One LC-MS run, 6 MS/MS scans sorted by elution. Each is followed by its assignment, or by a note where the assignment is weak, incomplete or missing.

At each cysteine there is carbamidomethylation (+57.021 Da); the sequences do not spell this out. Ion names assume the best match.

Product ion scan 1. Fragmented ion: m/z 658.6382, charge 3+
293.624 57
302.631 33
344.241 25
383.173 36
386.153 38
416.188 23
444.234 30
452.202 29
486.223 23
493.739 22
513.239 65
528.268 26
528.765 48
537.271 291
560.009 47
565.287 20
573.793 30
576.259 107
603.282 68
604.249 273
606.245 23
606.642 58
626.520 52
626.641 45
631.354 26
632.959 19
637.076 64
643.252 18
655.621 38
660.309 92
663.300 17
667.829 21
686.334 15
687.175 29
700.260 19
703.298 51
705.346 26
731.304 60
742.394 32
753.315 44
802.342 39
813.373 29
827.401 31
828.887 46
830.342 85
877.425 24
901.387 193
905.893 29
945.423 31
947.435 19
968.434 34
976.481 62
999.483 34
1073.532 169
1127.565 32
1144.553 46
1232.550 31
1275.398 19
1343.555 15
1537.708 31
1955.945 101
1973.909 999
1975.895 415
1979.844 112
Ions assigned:
y5 631.354
y8 976.481
y9 1073.532
y9++ 537.271
y10 1144.553
b5 604.249
b5++ 302.631
b7 830.342
b8 901.387
b12 1343.555
y6-H2O 742.394
y9-H2O++ 528.268
y9-NH3++ 528.765
b5-H2O++ 293.624
b16-NH3++ 905.893
a5 576.259
p 1973.909
internal-PTDECK 731.304
Top candidate: REGTCPEAPTDECKPVK (0.90)
Molecular formula: C80H132N24O30S2
Monoisotopic mass: 1972.8983 Da
Precursor error: -2.8 ppm
Order taken from the database: R1-C5, P6-E7, T10-E12, C13-K17

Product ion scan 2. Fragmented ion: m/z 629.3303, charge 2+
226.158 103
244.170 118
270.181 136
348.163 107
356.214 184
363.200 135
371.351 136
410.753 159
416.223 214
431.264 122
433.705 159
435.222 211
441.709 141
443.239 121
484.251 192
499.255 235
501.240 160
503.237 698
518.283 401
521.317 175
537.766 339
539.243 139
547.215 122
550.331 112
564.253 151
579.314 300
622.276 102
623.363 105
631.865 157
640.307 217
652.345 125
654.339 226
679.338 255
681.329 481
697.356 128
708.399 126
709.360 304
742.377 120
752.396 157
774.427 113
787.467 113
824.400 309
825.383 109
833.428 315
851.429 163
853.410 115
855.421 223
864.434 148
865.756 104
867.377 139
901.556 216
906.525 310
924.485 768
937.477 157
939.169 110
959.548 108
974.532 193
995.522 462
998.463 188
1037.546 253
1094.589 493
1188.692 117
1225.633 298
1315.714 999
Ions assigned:
y5 579.314
y6 742.377
y8 924.485
y10 1094.589
b6 679.338
b8 851.429
b8-H2O 833.428
Top candidate: YGLVT[Dehydrated]YATYPK (0.90)
Molecular formula: C62H88N12O16
Monoisotopic mass: 1256.6441 Da
Precursor error: +1.5 ppm
Order taken from the database: G2-L3, V4-T5, A7-T8, Y9-K11

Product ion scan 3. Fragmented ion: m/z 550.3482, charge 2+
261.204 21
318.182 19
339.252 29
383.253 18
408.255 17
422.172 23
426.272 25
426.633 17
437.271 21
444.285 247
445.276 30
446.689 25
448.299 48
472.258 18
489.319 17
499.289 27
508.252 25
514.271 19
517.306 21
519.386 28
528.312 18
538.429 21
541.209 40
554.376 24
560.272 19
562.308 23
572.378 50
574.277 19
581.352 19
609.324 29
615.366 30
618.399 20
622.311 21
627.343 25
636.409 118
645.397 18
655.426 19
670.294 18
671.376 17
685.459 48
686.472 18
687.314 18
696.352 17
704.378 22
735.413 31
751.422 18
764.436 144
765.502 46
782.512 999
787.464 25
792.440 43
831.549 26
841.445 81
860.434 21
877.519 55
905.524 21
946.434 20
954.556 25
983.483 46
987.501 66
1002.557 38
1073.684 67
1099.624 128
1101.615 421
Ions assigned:
y4 444.285
y5 572.378
y6 685.459
y7 782.512
y8++ 448.299
b3 318.182
b5 528.312
y4-H2O 426.272
y5-H2O 554.376
y7-NH3 765.502
y7-NH3++ 383.253
internal-PLKPTV 636.409
Top candidate: GFIPLKPTVK (0.99)
Molecular formula: C54H90N12O12
Monoisotopic mass: 1098.6801 Da
Precursor error: +1.6 ppm
Order taken from the database: G1-F2, P7-K10

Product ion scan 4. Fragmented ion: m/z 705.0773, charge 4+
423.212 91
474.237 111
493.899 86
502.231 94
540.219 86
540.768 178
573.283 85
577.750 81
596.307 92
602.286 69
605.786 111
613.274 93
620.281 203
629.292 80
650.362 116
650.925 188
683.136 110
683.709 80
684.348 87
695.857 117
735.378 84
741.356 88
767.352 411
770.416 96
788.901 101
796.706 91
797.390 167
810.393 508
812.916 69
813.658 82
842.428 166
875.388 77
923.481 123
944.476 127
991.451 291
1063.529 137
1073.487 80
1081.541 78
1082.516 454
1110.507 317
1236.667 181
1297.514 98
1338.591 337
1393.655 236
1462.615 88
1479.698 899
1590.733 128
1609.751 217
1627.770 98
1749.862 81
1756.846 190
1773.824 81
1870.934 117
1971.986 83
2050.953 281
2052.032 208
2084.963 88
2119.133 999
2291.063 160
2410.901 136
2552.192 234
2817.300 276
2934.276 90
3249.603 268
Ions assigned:
y5 650.362
y6 810.393
y7 923.481
y12 1479.698
y12+++ 493.899
y17 2050.953
y21 2552.192
b5 620.281
b6 767.352
b9 1110.507
y13-H2O 1590.733
a9 1082.516
p 2817.300
internal-PQEF 502.231
Top candidate: HQPQEFPT[Dehydrated]YVEPTNDEICEAFRK (0.25); HQPQEFPTYVE[Dehydrated]PTNDEICEAFRK (0.15)

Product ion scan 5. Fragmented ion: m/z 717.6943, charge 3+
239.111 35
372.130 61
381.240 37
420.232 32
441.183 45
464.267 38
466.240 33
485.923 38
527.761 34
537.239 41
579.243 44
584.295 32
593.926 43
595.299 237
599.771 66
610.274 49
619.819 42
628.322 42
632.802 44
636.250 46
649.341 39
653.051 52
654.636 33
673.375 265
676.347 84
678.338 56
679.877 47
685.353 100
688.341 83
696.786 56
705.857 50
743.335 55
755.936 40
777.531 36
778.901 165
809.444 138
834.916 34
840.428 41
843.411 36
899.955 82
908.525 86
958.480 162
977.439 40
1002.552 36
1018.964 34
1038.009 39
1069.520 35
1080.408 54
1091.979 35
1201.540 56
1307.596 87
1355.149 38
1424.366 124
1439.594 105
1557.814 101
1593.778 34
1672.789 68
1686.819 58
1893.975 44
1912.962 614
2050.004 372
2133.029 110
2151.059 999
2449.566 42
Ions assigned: -
Top candidate: none found

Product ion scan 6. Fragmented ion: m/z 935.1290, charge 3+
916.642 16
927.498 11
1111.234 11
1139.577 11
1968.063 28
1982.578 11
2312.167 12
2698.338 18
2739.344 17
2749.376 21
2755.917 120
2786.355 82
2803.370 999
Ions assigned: -
Top candidate: unidentified

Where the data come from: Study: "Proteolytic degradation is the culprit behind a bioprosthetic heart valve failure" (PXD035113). Sample origin: Homo sapiens. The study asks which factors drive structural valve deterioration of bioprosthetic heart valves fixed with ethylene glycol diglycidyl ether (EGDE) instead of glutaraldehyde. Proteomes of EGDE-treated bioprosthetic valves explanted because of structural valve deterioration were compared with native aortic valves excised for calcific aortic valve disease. The proteins had been digested by trypsin. Measured on maXis.